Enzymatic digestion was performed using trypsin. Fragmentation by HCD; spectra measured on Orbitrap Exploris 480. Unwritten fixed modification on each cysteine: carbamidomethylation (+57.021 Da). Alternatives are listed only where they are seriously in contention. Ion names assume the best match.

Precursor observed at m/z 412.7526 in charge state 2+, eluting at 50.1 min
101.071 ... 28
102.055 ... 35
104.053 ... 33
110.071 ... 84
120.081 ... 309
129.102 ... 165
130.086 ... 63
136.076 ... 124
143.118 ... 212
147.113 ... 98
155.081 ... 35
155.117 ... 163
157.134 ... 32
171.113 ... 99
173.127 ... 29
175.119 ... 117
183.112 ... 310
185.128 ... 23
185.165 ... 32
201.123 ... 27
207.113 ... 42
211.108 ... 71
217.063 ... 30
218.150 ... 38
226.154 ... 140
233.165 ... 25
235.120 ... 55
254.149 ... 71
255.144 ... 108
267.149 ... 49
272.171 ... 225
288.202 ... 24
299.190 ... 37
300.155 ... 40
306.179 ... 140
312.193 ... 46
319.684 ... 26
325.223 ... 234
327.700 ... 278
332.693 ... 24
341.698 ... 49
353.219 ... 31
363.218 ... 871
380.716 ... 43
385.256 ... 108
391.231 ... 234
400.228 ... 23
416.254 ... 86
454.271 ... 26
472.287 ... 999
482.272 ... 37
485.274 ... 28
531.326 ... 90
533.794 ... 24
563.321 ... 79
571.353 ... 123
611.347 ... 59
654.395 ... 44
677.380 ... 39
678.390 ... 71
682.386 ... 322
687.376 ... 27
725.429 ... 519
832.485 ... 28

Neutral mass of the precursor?
The m/z less the proton mass (1.00728), all multiplied by 2, is 823.491 Da.

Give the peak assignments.
143.118 a2 | 171.113 b2 | 175.119 y1 | 254.149 b3-H2O | 255.144 y2-NH3 | 272.171 y2 | 327.700 y6^2+ | 363.218 y7^2+ | 385.256 y3 | 654.395 y6 | 725.429 y7

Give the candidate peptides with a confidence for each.
VATPAIPR (95%)

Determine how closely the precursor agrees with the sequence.
Against the calculated m/z of 412.7531, the error is -1.1 ppm.

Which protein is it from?
beta-fructofuranosidase (DW027_03300, A0A3E4NQ49, Bacteroides xylanisolvens), residues 176 to 183 (shared; other genes: 1).

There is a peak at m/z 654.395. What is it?
The peak at m/z 654.395 comes from y6, that is, the last 6 residues (TPAIPR), charge 1+.

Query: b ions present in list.
b2.